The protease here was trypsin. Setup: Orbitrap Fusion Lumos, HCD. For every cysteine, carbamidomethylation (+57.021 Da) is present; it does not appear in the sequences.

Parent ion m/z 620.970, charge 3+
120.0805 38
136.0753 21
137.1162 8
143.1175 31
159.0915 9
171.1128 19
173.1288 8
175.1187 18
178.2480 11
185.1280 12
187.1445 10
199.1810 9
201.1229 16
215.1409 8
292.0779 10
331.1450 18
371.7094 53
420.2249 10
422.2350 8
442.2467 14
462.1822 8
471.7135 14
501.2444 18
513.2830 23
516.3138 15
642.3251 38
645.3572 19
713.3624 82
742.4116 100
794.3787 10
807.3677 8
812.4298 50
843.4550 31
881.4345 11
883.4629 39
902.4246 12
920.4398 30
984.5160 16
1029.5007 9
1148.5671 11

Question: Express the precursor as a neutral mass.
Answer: 1859.888 Da [(m/z − 1.00728) × 3].

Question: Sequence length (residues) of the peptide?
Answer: 17 amino acid residues.

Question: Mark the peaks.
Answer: y6 713.3624, y7 812.4298, y8 883.4629, y5 642.3251, a2 143.1175, y4 513.2830, b2 171.1128, b3 331.1450, int(LS) 201.1229, y9 984.5160, y3 442.2467, y1 185.1280, int(CM) 292.0779, imm. W 159.0915, int(LS-28) 173.1288, b4 462.1822

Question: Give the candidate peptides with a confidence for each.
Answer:
- AVCMLSNTTAVAEAWAR(+10.01) 99%